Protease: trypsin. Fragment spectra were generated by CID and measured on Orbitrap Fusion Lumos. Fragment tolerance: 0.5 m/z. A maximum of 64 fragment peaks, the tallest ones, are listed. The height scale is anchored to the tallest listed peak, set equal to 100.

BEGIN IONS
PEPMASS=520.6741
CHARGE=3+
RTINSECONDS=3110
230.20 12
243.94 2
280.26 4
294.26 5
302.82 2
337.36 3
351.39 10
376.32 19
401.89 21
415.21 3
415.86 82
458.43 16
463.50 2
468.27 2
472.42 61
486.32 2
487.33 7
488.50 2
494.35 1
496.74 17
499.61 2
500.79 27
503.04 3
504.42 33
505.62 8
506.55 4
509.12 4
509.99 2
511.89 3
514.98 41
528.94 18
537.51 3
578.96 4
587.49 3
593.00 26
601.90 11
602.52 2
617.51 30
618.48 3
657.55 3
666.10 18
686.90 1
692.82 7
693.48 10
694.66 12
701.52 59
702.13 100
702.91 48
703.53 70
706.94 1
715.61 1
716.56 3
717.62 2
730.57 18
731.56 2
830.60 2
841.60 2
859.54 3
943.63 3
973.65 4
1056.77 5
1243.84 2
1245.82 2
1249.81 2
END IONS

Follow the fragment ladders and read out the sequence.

The precursor has m/z 520.6741 and charge 3+, which gives a neutral mass of 1559.000 Da.

The y ladder begins at 19.018 (water plus a proton) and is read from the C-terminus:
y1 376.32: +357.30 = K(+229.16)
y2 504.42: +128.10 = Q
y3 617.51: +113.09 = L/I
y4 730.57: +113.06 = L/I
y5 859.54: +128.97 = E
y6 973.65: +114.11 = N
End of the y ladder to MH+: 586.36 = K(+229.16) with the terminal +229.16

The b series is read from the N-terminus and starts from a proton (1.007):
b1 587.49: +586.48 = K(+229.16) with the terminal +229.16
b2 701.52: +114.03 = N
b3 830.60: +129.08 = E
b4 943.63: +113.03 = L/I
b5 1056.77: +113.14 = L/I
MH+ less water exceeds the last b ion by 485.23, corresponding to a gap (could be K(+229.16) + Q, in either order)

The matched sequence, (tmt)-K(tmt)NELLQK(tmt), has a theoretical mass of 1559.002 Da. Telling L from I takes more than these masses.

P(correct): 99%
Fragment assignments: 294.26 b1^2+; 351.39 b2^2+; 376.32 y1; 415.86 b3^2+; 463.50 b4-H2O^2+; 472.42 b4^2+; 486.32 y2-H2O; 504.42 y2; 505.62 y2 M+1; 514.98 p-H2O^3+; 528.94 b5^2+; 587.49 b1; 593.00 b6^2+; 617.51 y3; 618.48 y3 M+1; 701.52 b2; 730.57 y4; 731.56 y4 M+1; 830.60 b3; 859.54 y5; 943.63 b4; 973.65 y6; 1056.77 b5